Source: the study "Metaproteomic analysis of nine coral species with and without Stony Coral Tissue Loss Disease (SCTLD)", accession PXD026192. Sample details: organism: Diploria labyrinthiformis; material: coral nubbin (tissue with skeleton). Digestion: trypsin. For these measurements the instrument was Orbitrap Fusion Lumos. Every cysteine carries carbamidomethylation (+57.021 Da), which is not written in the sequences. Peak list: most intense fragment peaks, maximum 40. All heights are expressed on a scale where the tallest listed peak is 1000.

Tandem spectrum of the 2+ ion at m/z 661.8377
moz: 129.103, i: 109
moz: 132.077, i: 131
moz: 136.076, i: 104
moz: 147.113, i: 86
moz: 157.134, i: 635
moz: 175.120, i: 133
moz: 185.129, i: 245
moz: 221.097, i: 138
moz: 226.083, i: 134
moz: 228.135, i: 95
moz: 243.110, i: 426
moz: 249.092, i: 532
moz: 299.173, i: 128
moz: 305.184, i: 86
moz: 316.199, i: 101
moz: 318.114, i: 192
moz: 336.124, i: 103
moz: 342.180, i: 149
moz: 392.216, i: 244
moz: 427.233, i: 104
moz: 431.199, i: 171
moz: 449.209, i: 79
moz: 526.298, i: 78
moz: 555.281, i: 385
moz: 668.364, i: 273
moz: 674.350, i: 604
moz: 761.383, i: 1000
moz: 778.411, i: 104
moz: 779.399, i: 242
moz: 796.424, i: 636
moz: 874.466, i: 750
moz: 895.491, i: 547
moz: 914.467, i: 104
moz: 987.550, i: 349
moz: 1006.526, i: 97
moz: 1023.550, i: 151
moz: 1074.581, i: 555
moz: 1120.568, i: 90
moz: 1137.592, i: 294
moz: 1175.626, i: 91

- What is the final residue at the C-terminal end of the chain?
  Arginine, written R.

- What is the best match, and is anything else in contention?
  M[+15.9949]TSLLSPTATER - 99%

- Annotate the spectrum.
  175.12 [y(1)]; 221.10 [a(2)]; 249.09 [b(2)]; 318.11 [b(3)-18]; 336.12 [b(3)]; 431.20 [b(4)-18]; 449.21 [b(4)]; 674.35 [y(6)]; 761.38 [y(7)]; 874.47 [y(8)]; 987.55 [y(9)]; 1074.58 [y(10)]; 1175.63 [y(11)]